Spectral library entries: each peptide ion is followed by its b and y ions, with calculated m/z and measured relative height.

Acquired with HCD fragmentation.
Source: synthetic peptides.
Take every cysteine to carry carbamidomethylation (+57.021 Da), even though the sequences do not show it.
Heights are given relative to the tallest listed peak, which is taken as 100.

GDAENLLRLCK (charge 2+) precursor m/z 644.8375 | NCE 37
147.113 22 y1
173.056 32 b2
244.093 52 b3
307.143 38 y2
373.135 9 b4
401.752 5 y6^2
420.228 16 y3
435.227 1 b8^2
458.773 10 y7^2
487.178 5 b5
523.295 8 y8^2
558.813 14 y9^2
576.329 45 y4
600.262 7 b6
616.327 4 y10^2
689.413 88 y5
802.497 56 y6
869.448 25 b8
916.540 100 y7
982.532 7 b9
1045.582 30 y8
1116.619 10 y9
1142.562 5 b10

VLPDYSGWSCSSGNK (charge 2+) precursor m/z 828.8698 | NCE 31
147.113 24 y1
213.160 25 b2
261.156 36 y2
318.177 15 y3
405.209 22 y4
492.241 24 y5
616.754 6 y11^2
652.272 31 y6
722.794 95 y13^2
739.304 100 y7
779.336 11 y14^2
982.405 74 y9
1069.437 94 y10
1232.500 62 y11
1347.527 46 y12
1444.580 55 y13

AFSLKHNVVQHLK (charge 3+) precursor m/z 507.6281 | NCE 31
147.113 14 y1
219.113 20 b2
260.197 8 y2
306.145 5 b3
312.695 1 y5^2
342.695 1 b6^2
362.229 1 y6^2
397.256 8 y3
399.716 12 b7^2
419.251 1 y7^2
449.251 5 b8^2
487.780 19 y8^2
525.314 9 y4
551.828 17 y9^2
562.814 1 b10^2
608.370 10 y10^2
624.383 26 y5
631.344 6 b11^2
651.886 100 y11^2
684.383 1 b6
687.886 2 b12^2
723.451 7 y6
725.420 16 y12^2
798.426 2 b7
837.494 9 y7
897.494 1 b8
974.553 12 y8
1102.648 1 y9
1124.621 1 b10